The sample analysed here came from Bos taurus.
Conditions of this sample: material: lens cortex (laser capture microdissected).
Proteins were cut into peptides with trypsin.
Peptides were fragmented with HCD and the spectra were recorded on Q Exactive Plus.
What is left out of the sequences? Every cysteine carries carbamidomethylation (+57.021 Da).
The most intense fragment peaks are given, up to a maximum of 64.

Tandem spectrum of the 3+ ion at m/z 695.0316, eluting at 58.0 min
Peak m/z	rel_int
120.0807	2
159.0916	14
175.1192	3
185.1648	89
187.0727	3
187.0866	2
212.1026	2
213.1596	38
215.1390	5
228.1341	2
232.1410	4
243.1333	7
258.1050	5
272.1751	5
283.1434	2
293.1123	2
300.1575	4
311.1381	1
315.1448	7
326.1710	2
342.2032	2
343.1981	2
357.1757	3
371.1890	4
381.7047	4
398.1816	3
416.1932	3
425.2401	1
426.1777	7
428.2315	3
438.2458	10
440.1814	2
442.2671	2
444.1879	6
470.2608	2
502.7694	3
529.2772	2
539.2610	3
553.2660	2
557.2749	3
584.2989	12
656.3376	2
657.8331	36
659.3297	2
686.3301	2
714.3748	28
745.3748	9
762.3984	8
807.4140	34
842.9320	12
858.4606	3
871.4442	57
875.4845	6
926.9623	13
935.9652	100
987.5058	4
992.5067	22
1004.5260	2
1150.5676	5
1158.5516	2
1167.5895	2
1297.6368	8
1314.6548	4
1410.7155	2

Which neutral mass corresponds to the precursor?
2082.073 Da, which is the difference m/z − 1.00728 multiplied by 3.

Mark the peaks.
175.1192 (y1+) | 232.1410 (y2+) | 762.3984 (y6+) | 381.7047 (y6++) | 875.4845 (y7+) | 438.2458 (y7++) | 1004.5260 (y8+) | 502.7694 (y8++) | 1167.5895 (y9+) | 584.2989 (y9++) | 1314.6548 (y10+) | 657.8331 (y10++) | 714.3748 (y11++) | 807.4140 (y12++) | 842.9320 (y13++) | 871.4442 (y14++) | 935.9652 (y15++) | 992.5067 (y16++) | 213.1596 (b2+) | 342.2032 (b3+) | 470.2608 (b5+) | 656.3376 (b6+) | 745.3748 (y6-NH3+) | 858.4606 (y7-NH3+) | 987.5058 (y8-NH3+) | 1150.5676 (y9-NH3+) | 1297.6368 (y10-NH3+) | 1410.7155 (y11-NH3+) | 926.9623 (y15-H2O++) | 185.1648 (a2+) | 442.2671 (a5+) | 187.0727 (int EG) | 212.1026 (int PN) | 215.1390 (int LE-CO) | 243.1333 (int LE) | 283.1434 (int FY-CO) | 293.1123 (int YE) | 300.1575 (int LEG) | 311.1381 (int FY) | 315.1448 (int GAW) | 428.2315 (int GAWI) | 440.1814 (int FYE) | 444.1879 (int EGAW) | 553.2660 (int IFYE) | 120.0807 (F immonium) | 159.0916 (W immonium)

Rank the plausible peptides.
VLEGAWIFYELPNYRGR
Estimated confidence: confident

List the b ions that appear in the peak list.
b2, b3, b5 and b6.

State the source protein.
Gamma-crystallin S (CRYGS, P06504), residues 132 to 148.